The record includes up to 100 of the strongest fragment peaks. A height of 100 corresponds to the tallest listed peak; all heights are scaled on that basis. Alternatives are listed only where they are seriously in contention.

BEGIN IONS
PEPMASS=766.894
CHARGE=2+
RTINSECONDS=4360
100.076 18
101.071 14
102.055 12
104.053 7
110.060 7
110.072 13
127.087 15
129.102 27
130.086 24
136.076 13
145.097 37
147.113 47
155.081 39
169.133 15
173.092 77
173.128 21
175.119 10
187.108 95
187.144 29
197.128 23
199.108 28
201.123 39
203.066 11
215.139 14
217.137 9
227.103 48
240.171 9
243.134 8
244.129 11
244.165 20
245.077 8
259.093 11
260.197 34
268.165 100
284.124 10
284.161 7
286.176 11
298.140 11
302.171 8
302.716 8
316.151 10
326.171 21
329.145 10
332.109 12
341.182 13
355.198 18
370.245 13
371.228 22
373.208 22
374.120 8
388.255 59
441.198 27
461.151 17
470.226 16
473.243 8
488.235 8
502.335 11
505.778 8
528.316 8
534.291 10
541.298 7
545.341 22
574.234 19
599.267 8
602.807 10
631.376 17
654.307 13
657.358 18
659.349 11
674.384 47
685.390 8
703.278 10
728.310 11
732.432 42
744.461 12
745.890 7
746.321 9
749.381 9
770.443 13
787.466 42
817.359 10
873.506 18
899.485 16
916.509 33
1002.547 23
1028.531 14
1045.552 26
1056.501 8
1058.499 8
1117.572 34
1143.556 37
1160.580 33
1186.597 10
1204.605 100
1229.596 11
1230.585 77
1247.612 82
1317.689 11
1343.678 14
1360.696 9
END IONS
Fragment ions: 147.11 (y1) | 260.20 (y2) | 545.34 (y4) | 674.38 (y5) | 787.47 (y6) | 916.51 (y7) | 1045.55 (y8) | 1160.58 (y9) | 1247.61 (y10) | 1360.70 (y11) | 173.09 (b2) | 286.18 (b3) | 373.21 (b4) | 488.24 (b5) | 746.32 (b7) | 129.10 (y1-H2O) | 130.09 (y1-NH3) | 371.23 (y3-H2O) | 528.32 (y4-NH3) | 657.36 (y5-NH3) | 770.44 (y6-NH3) | 899.49 (y7-NH3) | 1028.53 (y8-NH3) | 1143.56 (y9-NH3) | 1229.60 (y10-H2O) | 1230.59 (y10-NH3) | 1343.68 (y11-NH3) | 155.08 (b2-H2O) | 268.17 (b3-H2O) | 355.20 (b4-H2O) | 470.23 (b5-H2O) | 599.27 (b6-H2O) | 728.31 (b7-H2O) | 145.10 (a2) | 173.13 (IS-CO internal) | 187.14 (TI-CO internal) | 197.13 (TI-H2O internal) | 201.12 (IS internal) | 203.07 (SD internal) | 215.14 (TI internal) | 243.13 (EI internal) | 245.08 (DE internal) | 259.09 (EE internal) | 284.16 (TIS-H2O internal) | 298.14 (ISD-H2O internal) | 302.17 (TIS internal) | 316.15 (ISD internal) | 332.11 (SDE internal) | 374.12 (DEE internal) | 461.15 (SDEE internal) | 102.06 (imm(E))
Shortlist: {"ATISDEEIERQ(deam)LK": 0.75, "ATISDEEIER(cit)QLK": 0.20}
From protein: Charged multivesicular body protein 2b (CHMP2B, Q9UQN3)
Residues: 196-208
Neutral mass: 1531.773 Da

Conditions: Origin (species): Homo sapiens. Sample details: material: saliva; clinical group: healthy; fraction: 8. Enzyme: trypsin. How were the ions fragmented? By HCD.